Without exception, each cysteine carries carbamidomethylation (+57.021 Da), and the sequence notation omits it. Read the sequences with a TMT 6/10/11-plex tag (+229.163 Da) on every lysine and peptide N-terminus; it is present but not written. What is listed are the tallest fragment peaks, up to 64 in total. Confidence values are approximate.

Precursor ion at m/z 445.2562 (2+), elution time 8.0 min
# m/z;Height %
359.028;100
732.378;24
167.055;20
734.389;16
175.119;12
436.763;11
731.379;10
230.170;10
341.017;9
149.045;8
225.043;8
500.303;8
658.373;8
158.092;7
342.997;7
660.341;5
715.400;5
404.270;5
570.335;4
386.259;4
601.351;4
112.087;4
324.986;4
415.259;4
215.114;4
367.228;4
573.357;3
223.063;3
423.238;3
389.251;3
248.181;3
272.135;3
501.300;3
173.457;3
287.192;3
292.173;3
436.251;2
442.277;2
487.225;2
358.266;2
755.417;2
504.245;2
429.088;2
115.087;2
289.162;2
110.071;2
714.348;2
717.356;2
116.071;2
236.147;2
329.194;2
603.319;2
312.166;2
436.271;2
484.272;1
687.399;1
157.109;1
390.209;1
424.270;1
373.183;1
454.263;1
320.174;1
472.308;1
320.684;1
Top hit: GVNTGGR [99%]
Calculated monoisotopic mass: 888.4980 Da; Precursor mass error: -0.2 ppm; Bonds covered: 6 of 6; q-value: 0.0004; Protein: Transport and Golgi organization protein 1 homolog (MIA3, Q5JRA6); Protein positions: 798-804; Measured neutral mass: 888.498 Da; Order taken from the database: none
Fragment matches:
112.087,Imm-R-NH3
157.109,y1-H2O
158.092,y1-NH3
175.119,y1
215.114,y2-NH3
230.170,intact tag
272.135,y3-NH3
287.192,b1
289.162,y3
358.266,a2
373.183,y4-NH3
386.259,b2
390.209,y4
436.251,precursor-H2O^2
472.308,a3
487.225,y5-NH3
500.303,b3
573.357,a4
601.351,b4
603.319,y6
658.373,b5
687.399,a6
715.400,b6

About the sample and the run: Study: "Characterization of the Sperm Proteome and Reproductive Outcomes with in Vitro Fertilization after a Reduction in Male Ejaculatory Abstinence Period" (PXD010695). Sample from Homo sapiens. Sample conditions: material: sperm from semen; clinical group: normal. The peptides come from proteins digested with trypsin. The peptide ions were fragmented by HCD; the mass spectrometer was Orbitrap Fusion.